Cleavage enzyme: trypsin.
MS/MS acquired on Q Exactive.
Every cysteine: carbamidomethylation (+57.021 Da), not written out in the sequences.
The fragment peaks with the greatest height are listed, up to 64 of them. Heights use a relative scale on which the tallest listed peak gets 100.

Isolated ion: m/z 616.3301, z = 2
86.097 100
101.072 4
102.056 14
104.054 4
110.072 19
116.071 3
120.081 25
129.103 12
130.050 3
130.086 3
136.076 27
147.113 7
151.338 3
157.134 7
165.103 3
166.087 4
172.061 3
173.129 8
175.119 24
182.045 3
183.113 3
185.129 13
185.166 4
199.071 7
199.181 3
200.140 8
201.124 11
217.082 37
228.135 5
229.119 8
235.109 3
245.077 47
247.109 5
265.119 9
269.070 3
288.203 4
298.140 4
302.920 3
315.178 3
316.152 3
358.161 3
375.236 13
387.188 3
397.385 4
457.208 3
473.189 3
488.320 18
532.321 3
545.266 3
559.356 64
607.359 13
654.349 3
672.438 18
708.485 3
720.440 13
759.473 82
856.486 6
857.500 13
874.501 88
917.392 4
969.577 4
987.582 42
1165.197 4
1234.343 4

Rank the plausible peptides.
N(+0.98)ELDSIALSIR
Probability: 95%
Could also be: n/a

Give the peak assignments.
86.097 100 L/I immonium
101.072 4 ?
102.056 14 E immonium
104.054 4 ?
110.072 19 ?
116.071 3 ?
120.081 25 ?
129.103 12 ?
130.050 3 ?
130.086 3 ?
136.076 27 ?
147.113 7 ?
151.338 3 ?
157.134 7 int IA-CO
165.103 3 ?
166.087 4 ?
172.061 3 ?
173.129 8 int SI-CO
175.119 24 y1
182.045 3 ?
183.113 3 int SI-H2O
185.129 13 int IA
185.166 4 ?
199.071 7 ?
199.181 3 ?
200.140 8 ?
201.124 11 int SI
217.082 37 a2
228.135 5 ?
229.119 8 int LD
235.109 3 ?
245.077 47 b2
247.109 5 ?
265.119 9 ?
269.070 3 ?
288.203 4 y2
298.140 4 int LDS-H2O
302.920 3 ?
315.178 3 ?
316.152 3 int LDS
358.161 3 b3
375.236 13 y3
387.188 3 int DSIA
397.385 4 ?
457.208 3 ?
473.189 3 b4
488.320 18 y4
532.321 3 ?
545.266 3 ?
559.356 64 y5
607.359 13 ?
654.349 3 ?
672.438 18 y6
708.485 3 ?
720.440 13 ?
759.473 82 y7
856.486 6 y8-H2O
857.500 13 ?
874.501 88 y8
917.392 4 ?
969.577 4 y9-H2O
987.582 42 y9
1165.197 4 ?
1234.343 4 ?

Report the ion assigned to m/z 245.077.
You are looking at b2 at m/z 245.077, which corresponds to the first 2 residues (NE), charge 1+.

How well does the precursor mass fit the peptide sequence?
The deviation from the calculated m/z of 616.3301 is +0.1 ppm.